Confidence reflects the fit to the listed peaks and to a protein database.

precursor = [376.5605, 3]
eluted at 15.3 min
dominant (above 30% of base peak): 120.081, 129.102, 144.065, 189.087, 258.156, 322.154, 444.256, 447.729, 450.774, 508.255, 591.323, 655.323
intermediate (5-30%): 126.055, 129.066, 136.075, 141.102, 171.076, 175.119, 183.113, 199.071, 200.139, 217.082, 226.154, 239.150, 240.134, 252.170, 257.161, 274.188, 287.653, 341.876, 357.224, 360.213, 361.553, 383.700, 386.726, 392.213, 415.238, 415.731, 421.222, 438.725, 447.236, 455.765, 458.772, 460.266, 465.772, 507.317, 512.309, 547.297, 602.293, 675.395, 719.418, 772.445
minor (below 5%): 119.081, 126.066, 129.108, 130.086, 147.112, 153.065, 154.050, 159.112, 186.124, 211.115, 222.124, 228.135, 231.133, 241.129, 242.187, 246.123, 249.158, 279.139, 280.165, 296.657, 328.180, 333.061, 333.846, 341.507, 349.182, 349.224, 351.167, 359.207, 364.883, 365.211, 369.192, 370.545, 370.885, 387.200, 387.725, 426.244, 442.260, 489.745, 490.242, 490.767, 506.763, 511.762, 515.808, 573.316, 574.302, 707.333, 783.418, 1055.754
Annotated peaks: y1 175.119, a2 200.139, y3-NH3++ 222.124, b2 228.135, y2-NH3 257.161, y2 274.188, p-NH3+++ 370.885, y6++ 386.726, y7-NH3++ 442.260, y7++ 450.774, y3 460.266, y8++ 507.317, y4 547.297, y5 675.395, y6 772.445
Assignment: NLKPKSWVR
ID confidence: 99%
Mods: none
Chemical formula: C52H86N16O12
Mass error: -1.3 ppm
Share of listed intensity explained: 16%
Species: Homo sapiens
Precursor neutral mass: 1126.660 Da
Residues whose order the peaks leave open: none

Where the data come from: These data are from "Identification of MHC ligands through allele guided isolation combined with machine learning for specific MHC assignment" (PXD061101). The sample was sourced from Homo sapiens. The study tests how the acetonitrile concentration used to elute MHC class I ligands from C18 cartridges changes which ligands are recovered, including modified peptides and allele-specific ligands. Immunoprecipitated MHC eluates from one cell line lysate were split and eluted with 5%, 20%, 35%, 50% acetonitrile or a sequential mix. The data also support a new MHC class I ligand prediction algorithm. The sample: strain: LP-1; material: cell line MHC class I immunopeptides; extract: 50% acetonitrile C18 elution. The peptides went into the measurement without being digested by a protease. Spectra were acquired by HCD fragmentation; the instrument was Q Exactive.